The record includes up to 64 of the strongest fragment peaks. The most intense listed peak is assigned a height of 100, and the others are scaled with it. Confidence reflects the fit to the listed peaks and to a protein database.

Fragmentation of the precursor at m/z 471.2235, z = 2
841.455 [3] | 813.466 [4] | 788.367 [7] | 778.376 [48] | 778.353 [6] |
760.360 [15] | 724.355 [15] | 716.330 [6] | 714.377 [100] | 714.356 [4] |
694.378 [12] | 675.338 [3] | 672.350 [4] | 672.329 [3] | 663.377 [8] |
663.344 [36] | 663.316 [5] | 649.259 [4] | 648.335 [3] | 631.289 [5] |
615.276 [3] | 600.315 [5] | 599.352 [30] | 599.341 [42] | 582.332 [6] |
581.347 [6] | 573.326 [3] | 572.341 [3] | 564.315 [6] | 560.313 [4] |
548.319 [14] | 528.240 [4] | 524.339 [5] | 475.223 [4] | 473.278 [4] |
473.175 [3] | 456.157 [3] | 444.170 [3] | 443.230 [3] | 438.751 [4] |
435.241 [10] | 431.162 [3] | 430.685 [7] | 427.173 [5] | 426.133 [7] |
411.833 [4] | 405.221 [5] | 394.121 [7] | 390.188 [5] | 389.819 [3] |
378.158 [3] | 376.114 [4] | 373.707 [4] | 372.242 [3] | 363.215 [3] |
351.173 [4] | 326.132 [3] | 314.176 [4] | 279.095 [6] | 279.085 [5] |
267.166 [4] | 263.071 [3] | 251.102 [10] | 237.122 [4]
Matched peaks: a2 = 251.102, b2 = 279.095, b3-H2O = 376.114, b3 = 394.121, y4 = 548.319, y5 = 663.344, y6-CH4SO = 714.377, y6-H2O = 760.360, y6 = 778.376
Best candidate: YDDLM(ox)LR (confidence 98%)
Mods: oxidation on M5
Monoisotopic mass: 940.4324 Da
Matched intensity: 43%
Backbone bonds with an ion: 3 of 6
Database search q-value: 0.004
From protein: TonB-dependent receptor (CCNA_02910, A0A0H3CBS1)
Position in protein: 637-643
Organism: Caulobacter vibrioides
Order taken from the database: L4-R7

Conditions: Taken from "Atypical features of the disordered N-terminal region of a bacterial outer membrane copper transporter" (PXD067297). The sample analysed here came from Caulobacter vibrioides NA1000. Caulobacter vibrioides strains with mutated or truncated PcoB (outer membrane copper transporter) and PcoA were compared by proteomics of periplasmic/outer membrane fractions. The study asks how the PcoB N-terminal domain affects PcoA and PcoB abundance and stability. Protein digestion was performed with trypsin. The instrument was timsTOF Pro.